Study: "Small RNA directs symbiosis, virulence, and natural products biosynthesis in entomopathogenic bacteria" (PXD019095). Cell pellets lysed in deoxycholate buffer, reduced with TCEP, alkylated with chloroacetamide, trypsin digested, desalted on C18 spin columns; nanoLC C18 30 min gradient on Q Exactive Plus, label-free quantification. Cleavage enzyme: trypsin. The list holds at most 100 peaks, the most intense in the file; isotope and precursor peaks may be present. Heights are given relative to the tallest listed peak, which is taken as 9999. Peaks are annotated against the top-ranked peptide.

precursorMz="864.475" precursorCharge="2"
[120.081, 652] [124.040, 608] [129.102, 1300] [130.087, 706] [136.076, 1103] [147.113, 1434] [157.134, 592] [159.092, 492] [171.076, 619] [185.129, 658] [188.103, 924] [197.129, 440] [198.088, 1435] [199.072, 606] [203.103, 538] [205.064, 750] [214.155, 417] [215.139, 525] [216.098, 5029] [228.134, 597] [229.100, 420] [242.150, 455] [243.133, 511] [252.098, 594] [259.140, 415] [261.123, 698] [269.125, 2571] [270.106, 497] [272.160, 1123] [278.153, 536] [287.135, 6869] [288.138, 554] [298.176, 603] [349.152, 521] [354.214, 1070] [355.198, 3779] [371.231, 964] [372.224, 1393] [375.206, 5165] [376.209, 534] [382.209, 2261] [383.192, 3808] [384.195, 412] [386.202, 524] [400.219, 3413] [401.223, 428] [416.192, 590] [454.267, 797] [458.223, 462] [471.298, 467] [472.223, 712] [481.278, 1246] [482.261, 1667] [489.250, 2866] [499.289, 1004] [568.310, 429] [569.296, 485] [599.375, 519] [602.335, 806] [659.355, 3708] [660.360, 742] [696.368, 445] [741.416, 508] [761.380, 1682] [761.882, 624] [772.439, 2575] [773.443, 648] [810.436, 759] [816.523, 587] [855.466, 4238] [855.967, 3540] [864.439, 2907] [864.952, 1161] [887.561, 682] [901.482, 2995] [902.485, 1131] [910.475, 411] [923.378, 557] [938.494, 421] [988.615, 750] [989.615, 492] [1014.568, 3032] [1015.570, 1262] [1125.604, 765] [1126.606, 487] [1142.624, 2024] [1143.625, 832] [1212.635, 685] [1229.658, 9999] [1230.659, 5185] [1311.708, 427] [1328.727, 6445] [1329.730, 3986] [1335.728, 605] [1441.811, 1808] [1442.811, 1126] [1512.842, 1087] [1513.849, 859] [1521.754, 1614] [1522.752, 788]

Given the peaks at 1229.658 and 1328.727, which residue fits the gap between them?
Taking the difference yields 99.069, in agreement with valine (V), residue mass 99.068.

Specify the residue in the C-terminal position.
The residue is lysine (K).

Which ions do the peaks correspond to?
- 1229.658: y11+
- 287.135: b3+
- 1328.727: y12+
- 1230.659: y11+ isotope
- 375.206: y3+
- 216.098: b2+
- 855.466: parent-H2O++
- 1329.730: y12+ isotope
- 383.192: b4-NH3+
- 659.355: y6+
- 855.967: parent-H2O++ isotope
- 400.219: b4+
- 1014.568: y9+
- 901.482: y8+
- 489.250: y4+
- 772.439: y7+
- 269.125: b3-H2O+
- 382.209: b4-H2O+
- 1142.624: y10+
- 1441.811: y13+
- 482.261: b5-NH3+
- 198.088: b2-H2O+
- 147.113: y1+
- 372.224: a4+
- 129.102: y1-H2O+
- 1015.570: y9+ isotope
- 481.278: b5-H2O+
- 902.485: y8+ isotope
- 1442.811: y13+ isotope
- 272.160: internal-SAI
- 1512.842: y14+
- 499.289: b5+
- 371.231: internal-SAIV
- 188.103: a2+
- 1513.849: y14+ isotope
- 1143.625: y10+ isotope
- 602.335: y5+
- 1125.604: y10-NH3+
- 810.436: b8-NH3+
- 660.360: y6+ isotope
- 472.223: y4-NH3+
- 130.087: y1-NH3+
- 261.123: y2-NH3+
- 1212.635: y11-NH3+
- 185.129: internal-AI
- 773.443: y7+ isotope
- 199.072: b2-NH3+
- 1335.728: b13-H2O+
- 228.134: internal-LN
- 157.134: internal-AI-CO
- 288.138: b3+ isotope
- 278.153: y2+
- 376.209: y3+ isotope
- 215.139: internal-LE-CO
- 243.133: internal-LE
- 270.106: b3-NH3+
- 1126.606: y10-NH3+ isotope
- 569.296: b6-NH3+
- 471.298: a5+
- 458.223: internal-SQLE
- 242.150: internal-QL
- 696.368: b7-H2O+
- 568.310: b6-H2O+
- 401.223: b4+ isotope
- 1311.708: y12-NH3+
- 938.494: b9-H2O+
- 229.100: internal-PM
- 214.155: internal-QL-CO
- 259.140: a3+
- 384.195: b4-NH3+ isotope

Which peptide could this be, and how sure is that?
QSAIVSQLELGLNPMK (99%)

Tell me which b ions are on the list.
b2, b3, b4 and b5.

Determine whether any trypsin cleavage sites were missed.
Zero missed sites.

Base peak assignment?
The ion y11+ accounts for m/z 1229.658: the last 11 residues (SQLELGLNPMK), charge 1+.